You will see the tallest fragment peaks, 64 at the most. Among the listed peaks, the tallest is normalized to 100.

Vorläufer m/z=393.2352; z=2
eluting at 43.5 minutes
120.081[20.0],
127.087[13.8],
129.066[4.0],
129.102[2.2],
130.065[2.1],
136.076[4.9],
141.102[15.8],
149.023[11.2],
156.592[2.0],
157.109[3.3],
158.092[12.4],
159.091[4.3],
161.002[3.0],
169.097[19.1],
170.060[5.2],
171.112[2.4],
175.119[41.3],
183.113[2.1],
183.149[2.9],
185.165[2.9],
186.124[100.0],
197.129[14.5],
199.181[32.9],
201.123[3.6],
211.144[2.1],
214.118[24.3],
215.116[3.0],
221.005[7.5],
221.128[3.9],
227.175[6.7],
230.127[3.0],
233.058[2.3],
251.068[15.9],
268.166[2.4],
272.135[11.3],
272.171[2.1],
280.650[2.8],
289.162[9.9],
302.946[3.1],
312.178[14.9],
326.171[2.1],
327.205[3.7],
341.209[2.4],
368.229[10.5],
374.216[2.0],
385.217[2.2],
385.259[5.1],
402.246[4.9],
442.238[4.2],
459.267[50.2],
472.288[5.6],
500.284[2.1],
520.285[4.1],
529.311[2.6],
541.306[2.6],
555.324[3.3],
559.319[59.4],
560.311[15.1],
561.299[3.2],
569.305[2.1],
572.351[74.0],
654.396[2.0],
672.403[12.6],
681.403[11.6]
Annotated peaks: [(157.109, "y1-H2O"), (158.092, "y1-NH3"), (171.112, "LG internal"), (175.119, "y1"), (186.124, "a2"), (214.118, "b2"), (215.116, "y2-NH3"), (272.135, "y3-NH3"), (289.162, "y3"), (327.205, "b3"), (385.217, "y4-NH3"), (402.246, "y4"), (442.238, "y5-NH3"), (459.267, "y5"), (555.324, "y6-NH3"), (572.351, "y6"), (654.396, "y7-NH3")]
Best hit: NVLGIGGR
Reliability: 99%
Molecular formula: C33H60N12O10; Theoretical neutral mass: 784.4555 Da; Mass error: +0.4 ppm; Explained intensity: 48%; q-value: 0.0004

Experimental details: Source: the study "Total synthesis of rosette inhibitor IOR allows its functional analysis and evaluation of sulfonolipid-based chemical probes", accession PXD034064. Enzyme: trypsin.